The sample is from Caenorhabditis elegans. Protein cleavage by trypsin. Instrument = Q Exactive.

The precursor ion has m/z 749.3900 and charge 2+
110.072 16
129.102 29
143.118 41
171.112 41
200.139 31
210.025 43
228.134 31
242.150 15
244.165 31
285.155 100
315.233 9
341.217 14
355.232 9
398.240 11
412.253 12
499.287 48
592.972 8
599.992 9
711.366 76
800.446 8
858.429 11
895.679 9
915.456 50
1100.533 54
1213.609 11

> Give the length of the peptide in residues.
Residue count: 15.

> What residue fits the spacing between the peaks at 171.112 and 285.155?
They sit 114.043 apart, and that matches asparagine (N) (residue mass 114.043).

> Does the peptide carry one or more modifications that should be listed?
No, none to report.

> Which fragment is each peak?
244.17 y2, 412.25 y4, 499.29 y5, 711.37 y7, 858.43 y8, 915.46 y9, 1100.53 y11, 1213.61 y12, 171.11 b2, 285.16 b3, 398.24 b4, 129.10 y1-H2O, 143.12 a2, 200.14 int NL-CO, 228.13 int NL

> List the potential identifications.
AVNLGQGFPDSPAPK 0.99